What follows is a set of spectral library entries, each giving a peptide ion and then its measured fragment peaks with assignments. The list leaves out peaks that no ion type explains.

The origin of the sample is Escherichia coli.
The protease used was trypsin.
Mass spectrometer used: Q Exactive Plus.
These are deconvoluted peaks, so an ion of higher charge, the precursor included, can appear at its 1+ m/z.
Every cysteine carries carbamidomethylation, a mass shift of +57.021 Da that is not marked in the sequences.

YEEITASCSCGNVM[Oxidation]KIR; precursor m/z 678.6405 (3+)
136.076	883	immonium Y
175.119	114	y1+
197.129	17	IT-H2O internal
215.140	57	IT internal
243.134	21	EI internal
265.118	540	a2+
275.100	17	b2-H2O+
293.113	536	b2+
422.154	307	b3+
620.779	34	y10++
774.884	26	y14-CH4SO++
806.892	164	y14++
833.460	21	y7+
935.932	145	y16++
1080.530	37	y9+
1327.591	371	y11+
1398.629	295	y12+
1435.671	152	y13-CH4SO+
1499.683	999	y13+
1723.780	123	y15-H2O+
1741.798	834	y15+
Match confidence: near certain